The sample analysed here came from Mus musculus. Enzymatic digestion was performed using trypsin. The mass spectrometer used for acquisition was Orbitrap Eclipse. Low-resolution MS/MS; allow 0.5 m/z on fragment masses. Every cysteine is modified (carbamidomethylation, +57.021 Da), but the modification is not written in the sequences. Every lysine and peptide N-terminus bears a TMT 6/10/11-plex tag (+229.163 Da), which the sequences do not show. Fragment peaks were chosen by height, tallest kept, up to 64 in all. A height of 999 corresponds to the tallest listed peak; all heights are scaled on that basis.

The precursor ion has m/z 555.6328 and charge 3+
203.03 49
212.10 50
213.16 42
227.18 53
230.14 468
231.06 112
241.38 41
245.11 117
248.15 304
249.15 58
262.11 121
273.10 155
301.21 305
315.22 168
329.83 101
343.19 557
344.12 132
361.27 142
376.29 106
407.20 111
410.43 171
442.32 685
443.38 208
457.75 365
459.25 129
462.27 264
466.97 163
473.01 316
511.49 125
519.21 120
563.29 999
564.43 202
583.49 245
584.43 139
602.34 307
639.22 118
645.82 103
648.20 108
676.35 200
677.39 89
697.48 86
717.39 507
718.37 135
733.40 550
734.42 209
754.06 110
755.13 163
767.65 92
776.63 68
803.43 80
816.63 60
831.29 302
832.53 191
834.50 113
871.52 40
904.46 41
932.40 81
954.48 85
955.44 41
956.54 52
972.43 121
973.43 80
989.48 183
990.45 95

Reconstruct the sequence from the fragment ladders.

The 3+ precursor ion, m/z 555.6328, has neutral mass 1663.877 Da.

From a start of water plus a proton (19.018), the y ions read from the C-terminal end:
y2 262.11: +243.09 = perhaps D + Q, or E + N, or G + W, or R + S (order unknown)
y3 361.27: +99.16 = V
y4 462.27: +101.00 = T
y5 563.29: +101.02 = T
y6 676.35: +113.06 = L/I
y7 733.40: +57.05 = G
y8 834.50: +101.10 = T
From the final y ion to the whole peptide (MH+): 830.38 = a gap (residues unknown)

b-ion ladder, read starting at the N-terminus, from a single proton (1.007):
b1 343.19: +342.18 = L/I with the terminal +229.16
b2 442.32: +99.13 = V
b4 717.39: +275.07 = perhaps C(+57.02) + D, or F + Q, or M(+15.99) + Q (order unknown)
b5 831.29: +113.90 = N
b6 932.40: +101.11 = T
b7 989.48: +57.08 = G

Together the steps give LV[275.07 Da]NTGLTTV[243.09 Da], with each open stretch written as its mass. Mass does not tell L from I, so L stands for either.

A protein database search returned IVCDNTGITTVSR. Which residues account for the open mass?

The gap of 275.07 is C(cam)D, calculated 275.058.
The gap of 243.09 is SR, calculated 243.133.
Its calculated mass is 1663.877 Da, and the precursor gives 1663.877.

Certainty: almost certain
Peak annotations: 245.11 is y2-NH3, 262.11 is y2, 315.22 is a1, 329.83 is y6-H2O^2+, 343.19 is b1, 361.27 is y3, 442.32 is b2, 443.38 is b2 isotope, 457.75 is b6-H2O^2+, 462.27 is y4, 466.97 is b6^2+, 563.29 is y5, 564.43 is y5 isotope, 602.34 is b3 or b9^2+, 676.35 is y6, 677.39 is y6 isotope, 717.39 is b4, 718.37 is b4 isotope, 733.40 is y7, 734.42 is y7 isotope, 803.43 is a5, 831.29 is b5, 834.50 is y8, 932.40 is b6, 989.48 is b7, 990.45 is b7 isotope